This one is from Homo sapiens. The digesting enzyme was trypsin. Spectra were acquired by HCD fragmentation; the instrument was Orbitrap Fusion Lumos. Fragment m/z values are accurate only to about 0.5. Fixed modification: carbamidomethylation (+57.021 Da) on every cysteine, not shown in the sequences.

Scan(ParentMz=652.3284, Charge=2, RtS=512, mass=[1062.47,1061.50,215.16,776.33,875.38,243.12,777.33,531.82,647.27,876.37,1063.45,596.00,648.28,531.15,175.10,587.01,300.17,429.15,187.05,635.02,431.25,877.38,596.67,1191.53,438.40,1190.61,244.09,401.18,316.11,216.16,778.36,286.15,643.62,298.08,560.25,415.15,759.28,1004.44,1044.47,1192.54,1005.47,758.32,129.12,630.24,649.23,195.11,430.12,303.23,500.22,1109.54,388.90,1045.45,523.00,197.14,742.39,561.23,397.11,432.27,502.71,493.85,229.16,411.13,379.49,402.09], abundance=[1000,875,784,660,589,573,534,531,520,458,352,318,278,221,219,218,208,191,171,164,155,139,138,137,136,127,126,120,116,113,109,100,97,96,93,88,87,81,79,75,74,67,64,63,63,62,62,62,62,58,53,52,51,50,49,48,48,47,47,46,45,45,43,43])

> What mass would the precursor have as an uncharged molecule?
From (m/z − 1.00728) × 2 we get 1302.642 Da.

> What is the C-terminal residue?
It is arginine (R).

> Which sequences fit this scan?
LEGEVESEQKR
How sure: 99%

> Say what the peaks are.
- y1, 175.10
- a2, 215.16
- b2, 243.12
- y2-NH3, 286.15
- b3, 300.17
- y2, 303.23
- y6++, 388.90
- a4, 401.18
- b4-H2O, 411.13
- b4, 429.15
- b4 isotope, 430.12
- y3, 431.25
- y3 isotope, 432.27
- y7++, 438.40
- y8-H2O++, 493.85
- a5, 500.22
- y8++, 502.71
- y9++, 531.15
- y4, 560.25
- y10++, 596.00
- y5-NH3, 630.24
- p-H2O++, 643.62
- y5, 647.27
- y5 isotope, 648.28
- y6-H2O, 758.32
- y6-NH3, 759.28
- y6, 776.33
- y7, 875.38
- y8, 1004.44
- y9-NH3, 1044.47
- y9-NH3 isotope, 1045.45
- y9, 1061.50
- y10, 1190.61

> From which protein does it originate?
Myosin-2 (MYH2, Q9UKX2), residues 1828 to 1838; the same sequence is also encoded elsewhere (other genes: 1).

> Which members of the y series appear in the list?
y1, y2, y3, y4, y5, y6, y7, y8, y9 and y10.